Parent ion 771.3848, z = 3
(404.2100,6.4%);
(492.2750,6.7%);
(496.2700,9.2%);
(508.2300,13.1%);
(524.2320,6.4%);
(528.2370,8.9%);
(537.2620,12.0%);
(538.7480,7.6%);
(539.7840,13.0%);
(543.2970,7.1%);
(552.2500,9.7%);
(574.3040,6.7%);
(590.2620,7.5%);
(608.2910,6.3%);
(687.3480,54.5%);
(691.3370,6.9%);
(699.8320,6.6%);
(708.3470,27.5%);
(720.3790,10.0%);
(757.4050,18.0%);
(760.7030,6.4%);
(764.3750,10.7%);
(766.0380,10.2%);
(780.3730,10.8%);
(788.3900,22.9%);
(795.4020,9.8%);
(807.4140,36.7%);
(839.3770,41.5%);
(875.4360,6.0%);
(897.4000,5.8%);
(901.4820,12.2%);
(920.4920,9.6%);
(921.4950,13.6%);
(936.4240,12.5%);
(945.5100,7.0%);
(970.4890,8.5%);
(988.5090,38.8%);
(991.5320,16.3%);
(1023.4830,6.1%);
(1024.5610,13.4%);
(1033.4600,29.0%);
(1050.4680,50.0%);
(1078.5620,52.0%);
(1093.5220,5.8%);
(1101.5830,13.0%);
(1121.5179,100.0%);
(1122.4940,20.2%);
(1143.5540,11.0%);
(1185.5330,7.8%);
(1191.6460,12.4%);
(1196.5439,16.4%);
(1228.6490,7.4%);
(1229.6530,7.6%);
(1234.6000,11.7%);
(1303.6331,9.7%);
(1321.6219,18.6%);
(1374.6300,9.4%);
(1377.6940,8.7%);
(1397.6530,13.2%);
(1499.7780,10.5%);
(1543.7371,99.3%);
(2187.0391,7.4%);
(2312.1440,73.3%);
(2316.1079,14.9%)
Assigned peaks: 492.28 is y4, 720.38 is y6 +DL, 807.41 is y7 +S, 404.21 is y7++, 920.49 is y8 +L, 991.53 is y9 +A, 496.27 is y9++, 1078.56 is y10 +S, 539.78 is y10++, 1191.65 is y11 +L, 839.38 is b8, 936.42 is b9 +P, 1050.47 is b10 +N, 1121.52 is b11 +A, 1234.60 is b12 +L, 1321.62 is b13 +S, 552.25 is b11-H2O++, 1374.63 is b14-H2O, 788.39 is b16-NH3++, 2312.14 is precursor
Top candidate: AVAHVDDMPNALSALSDLHAHK
Estimated probability: 0.90
Close rivals: -
Modifications: none
Theoretical neutral mass: 2311.1379 Da
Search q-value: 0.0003
Observed mass: 2311.133 Da
Specificity: one end was not made by the enzyme

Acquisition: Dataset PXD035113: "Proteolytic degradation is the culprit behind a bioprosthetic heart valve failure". The sample under study is from Homo sapiens. Enzymatic digestion was performed using trypsin. The instrument was maXis.